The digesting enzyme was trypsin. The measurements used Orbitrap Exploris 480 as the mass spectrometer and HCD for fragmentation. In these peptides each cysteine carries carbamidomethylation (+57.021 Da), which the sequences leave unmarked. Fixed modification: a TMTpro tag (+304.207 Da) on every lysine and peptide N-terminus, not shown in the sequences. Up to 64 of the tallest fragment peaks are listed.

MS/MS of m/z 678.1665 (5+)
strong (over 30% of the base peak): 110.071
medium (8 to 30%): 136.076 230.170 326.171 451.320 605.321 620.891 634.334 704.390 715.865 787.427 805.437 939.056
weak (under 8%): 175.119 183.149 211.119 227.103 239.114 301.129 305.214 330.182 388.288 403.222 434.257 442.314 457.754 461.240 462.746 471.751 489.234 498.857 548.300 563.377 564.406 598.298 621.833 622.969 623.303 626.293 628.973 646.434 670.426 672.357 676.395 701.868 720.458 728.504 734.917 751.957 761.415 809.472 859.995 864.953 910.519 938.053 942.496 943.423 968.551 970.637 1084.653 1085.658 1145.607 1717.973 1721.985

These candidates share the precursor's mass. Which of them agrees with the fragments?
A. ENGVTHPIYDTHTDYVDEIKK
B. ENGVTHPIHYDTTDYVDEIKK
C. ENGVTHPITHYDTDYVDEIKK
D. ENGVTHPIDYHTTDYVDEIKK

Answer: D
Matches (b and y ions) = 18 for A, 18 for B, 17 for C and 20 for D.

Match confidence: firm, 99%
Fragment ions: 110.071: immonium H | 136.076: immonium Y | 211.119: int. TH-CO | 239.114: int. TH | 301.129: int. YH | 305.214: tag ion | 326.171: int. PID | 434.257: b1+ | 442.314: y2++ | 451.320: y1+ | 462.746: b6-H2O++ | 471.751: b6++ | 489.234: int. PIDY | 498.857: y3++ | 548.300: b2+ | 563.377: y4++ | 605.321: b3+ | 620.891: y5++ | 626.293: int. PIDYH | 628.973: b14+++ | 634.334: b9++ | 670.426: y6++ | 676.395: a4+ | 704.390: b4+ | 715.865: b10++ | 751.957: y7++ | 787.427: b5-H2O+ | 805.437: b5+ | 809.472: y8++ | 859.995: y9++ | 910.519: y10++ | 942.496: b6+